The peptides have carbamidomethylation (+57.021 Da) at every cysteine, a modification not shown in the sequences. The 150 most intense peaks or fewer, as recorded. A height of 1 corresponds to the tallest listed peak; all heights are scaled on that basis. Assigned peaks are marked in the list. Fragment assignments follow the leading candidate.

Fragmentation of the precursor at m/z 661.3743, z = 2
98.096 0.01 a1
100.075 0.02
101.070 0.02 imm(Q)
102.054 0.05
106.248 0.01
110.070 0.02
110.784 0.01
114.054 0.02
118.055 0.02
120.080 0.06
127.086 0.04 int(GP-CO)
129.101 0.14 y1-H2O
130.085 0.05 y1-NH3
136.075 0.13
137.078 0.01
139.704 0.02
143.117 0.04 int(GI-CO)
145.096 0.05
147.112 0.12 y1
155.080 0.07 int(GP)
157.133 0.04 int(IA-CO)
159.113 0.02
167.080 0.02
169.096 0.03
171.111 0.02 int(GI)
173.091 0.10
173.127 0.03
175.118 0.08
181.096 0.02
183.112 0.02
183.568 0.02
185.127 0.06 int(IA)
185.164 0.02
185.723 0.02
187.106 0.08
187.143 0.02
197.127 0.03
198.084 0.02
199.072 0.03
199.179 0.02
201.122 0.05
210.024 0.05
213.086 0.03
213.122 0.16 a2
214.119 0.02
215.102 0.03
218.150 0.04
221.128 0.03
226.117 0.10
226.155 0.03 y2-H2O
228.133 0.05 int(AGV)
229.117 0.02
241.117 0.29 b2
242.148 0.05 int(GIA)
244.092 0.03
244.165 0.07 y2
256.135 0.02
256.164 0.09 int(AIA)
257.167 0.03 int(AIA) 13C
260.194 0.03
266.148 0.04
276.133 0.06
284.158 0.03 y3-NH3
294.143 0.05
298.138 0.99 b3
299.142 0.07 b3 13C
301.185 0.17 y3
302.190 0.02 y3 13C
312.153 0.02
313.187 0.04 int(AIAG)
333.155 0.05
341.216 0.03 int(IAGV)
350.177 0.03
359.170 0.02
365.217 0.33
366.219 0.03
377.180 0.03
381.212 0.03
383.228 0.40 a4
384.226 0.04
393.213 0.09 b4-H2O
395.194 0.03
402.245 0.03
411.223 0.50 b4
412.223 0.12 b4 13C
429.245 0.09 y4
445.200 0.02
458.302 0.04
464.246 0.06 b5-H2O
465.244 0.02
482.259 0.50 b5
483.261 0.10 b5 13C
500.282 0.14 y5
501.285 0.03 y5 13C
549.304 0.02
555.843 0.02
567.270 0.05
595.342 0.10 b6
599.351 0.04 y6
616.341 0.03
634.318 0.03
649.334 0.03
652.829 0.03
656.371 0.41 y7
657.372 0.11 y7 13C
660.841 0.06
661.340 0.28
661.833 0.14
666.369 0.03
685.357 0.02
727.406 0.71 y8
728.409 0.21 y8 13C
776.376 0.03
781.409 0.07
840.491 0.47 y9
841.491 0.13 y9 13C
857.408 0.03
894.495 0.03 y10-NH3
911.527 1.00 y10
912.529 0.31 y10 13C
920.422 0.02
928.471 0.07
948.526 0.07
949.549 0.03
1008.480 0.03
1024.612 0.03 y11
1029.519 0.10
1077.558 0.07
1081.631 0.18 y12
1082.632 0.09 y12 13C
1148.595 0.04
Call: [+26.0157]-VDGIAIAGVAQGPK - 0.90
Calculated monoisotopic mass: 1320.7402 Da
Precursor error: -4.6 ppm
Matched intensity: 70%
Bonds covered: 12 of 13
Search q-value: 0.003
Protein: H(2)/formate:CoB-CoM heterodisulfide,ferredoxin reductase subunit A (hdrA, Q6LWL2)
Taxon: Methanococcus maripaludis
Precursor neutral mass: 1320.734 Da
Order taken from the database: V1-D2

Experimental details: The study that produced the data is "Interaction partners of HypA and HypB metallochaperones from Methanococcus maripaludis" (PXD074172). The specimen is from Methanococcus maripaludis. The sample: material: Strep-Tactin affinity-purified protein complexes. The digestion used trypsin. Instrument used: Orbitrap Fusion Lumos.